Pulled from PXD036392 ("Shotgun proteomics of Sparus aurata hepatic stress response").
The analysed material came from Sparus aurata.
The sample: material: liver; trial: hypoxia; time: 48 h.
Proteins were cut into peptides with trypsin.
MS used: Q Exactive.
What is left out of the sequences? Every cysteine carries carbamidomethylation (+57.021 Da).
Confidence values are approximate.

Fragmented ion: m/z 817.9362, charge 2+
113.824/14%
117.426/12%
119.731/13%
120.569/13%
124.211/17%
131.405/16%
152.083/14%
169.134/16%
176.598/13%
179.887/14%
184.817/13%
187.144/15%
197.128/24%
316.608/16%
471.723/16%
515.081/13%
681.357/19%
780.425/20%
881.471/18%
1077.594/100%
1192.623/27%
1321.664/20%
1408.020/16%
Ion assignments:
y5	681.36
y6	780.43
y7	881.47
y9	1077.59
y10	1192.62
y11	1321.66
b2-H2O	197.13
a2	187.14
Peptide call: LTVEDPVTVEYITR
Match confidence: probable
Calculated monoisotopic mass: 1633.8563 Da; Cleavages seen: 6 of 13; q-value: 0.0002; Protein match: Proteasome 20S subunit alpha 8 (PSMA8, A0A671YSC0); Residues: 113-126; Organism: Sparus aurata; Order not shown by the fragments: L1-V3, P6-V7, E10-R14